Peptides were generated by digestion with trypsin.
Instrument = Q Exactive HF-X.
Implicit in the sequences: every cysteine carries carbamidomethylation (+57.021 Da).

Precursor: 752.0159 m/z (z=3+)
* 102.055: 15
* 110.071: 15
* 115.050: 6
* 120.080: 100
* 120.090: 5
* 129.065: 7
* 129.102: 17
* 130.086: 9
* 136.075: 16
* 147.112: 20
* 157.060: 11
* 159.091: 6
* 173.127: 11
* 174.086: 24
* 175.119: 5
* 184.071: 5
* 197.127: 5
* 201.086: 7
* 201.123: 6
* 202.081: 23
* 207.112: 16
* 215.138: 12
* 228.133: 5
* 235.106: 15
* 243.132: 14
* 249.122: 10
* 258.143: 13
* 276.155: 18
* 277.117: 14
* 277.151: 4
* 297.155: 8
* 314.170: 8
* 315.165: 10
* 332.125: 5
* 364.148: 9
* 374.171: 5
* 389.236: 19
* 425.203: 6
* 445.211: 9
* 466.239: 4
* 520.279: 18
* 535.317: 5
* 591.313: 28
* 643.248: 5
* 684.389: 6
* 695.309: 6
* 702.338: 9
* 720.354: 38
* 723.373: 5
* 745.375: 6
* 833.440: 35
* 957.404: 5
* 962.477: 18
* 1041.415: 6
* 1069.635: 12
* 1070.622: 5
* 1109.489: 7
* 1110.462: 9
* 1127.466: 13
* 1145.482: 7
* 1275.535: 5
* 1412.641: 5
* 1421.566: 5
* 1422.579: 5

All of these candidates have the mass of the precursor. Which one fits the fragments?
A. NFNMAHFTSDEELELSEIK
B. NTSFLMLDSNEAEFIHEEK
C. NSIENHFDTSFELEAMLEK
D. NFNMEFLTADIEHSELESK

C; NSIENHFDTSFELEAMLEK.

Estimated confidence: 99%
Annotated peaks: imm E 102.055; imm H 110.071; imm F 120.080; y1-H2O 129.102; y1-NH3 130.086; y1 147.112; internal SI-CO 173.127; a2 174.086; b2-H2O 184.071; internal EA 201.086; internal SI 201.123; b2 202.081; internal SF-CO 207.112; internal IE-CO 215.138; internal SF 235.106; internal IE 243.132; internal FE-CO 249.122; y2-H2O 258.143; y2 276.155; internal FE 277.117; b3-H2O 297.155; internal LEA 314.170; b3 315.165; internal EAM 332.125; internal FDT 364.148; internal MLE 374.171; y3 389.236; internal LEAM 445.211; y4 520.279; y5 591.313; b6 695.309; y6-H2O 702.338; y6 720.354; y7 833.440; b8 957.404; y8 962.477; b9-NH3 1041.415; b10-H2O 1127.466; b10 1145.482; b11-NH3 1275.535; y12 1412.641